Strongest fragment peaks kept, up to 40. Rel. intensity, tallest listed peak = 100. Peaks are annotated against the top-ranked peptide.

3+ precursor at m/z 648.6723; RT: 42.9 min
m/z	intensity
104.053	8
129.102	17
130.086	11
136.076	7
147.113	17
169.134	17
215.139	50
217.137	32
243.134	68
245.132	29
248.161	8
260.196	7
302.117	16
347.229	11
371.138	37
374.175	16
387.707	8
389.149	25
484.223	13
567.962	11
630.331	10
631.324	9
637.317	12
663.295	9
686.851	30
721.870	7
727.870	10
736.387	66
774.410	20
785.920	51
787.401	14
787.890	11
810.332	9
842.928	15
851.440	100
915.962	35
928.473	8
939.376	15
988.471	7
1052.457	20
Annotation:
  147.113 y1
  248.161 y2
  774.410 y7
  387.707 y7++
  637.317 y12++
  686.851 y13++
  736.387 y14++
  785.920 y15++
  851.440 y16++
  567.962 y16+++
  915.962 y17++
  243.134 b2
  374.175 b3
  129.102 y1-H2O
  130.086 y1-NH3
  727.870 y14-NH3++
  842.928 y16-NH3++
  215.139 a2
  104.053 immonium M
Putative peptide: LEMVVVNGRGDGPRSETK - 0.99
Formula: C80H138N26O28S | Mass error: +2.9 ppm | Bonds covered: 9 of 17 | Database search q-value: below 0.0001
Looks chimeric with: LMIEM[Oxidation]DGTENK, charge 2, m/z 648.79; its peaks: b2 245.132, y6 663.295, y7 810.332, y8 939.376, y9 1052.457

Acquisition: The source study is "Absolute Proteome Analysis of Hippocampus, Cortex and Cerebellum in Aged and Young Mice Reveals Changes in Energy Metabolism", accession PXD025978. Source species: Mus musculus. Experimental condition: strain: C57BL/10J; extract: SDS lysate, MED FASP LysC and trypsin digest. The digestion used trypsin. Fragmentation by HCD; spectra measured on Q Exactive HF.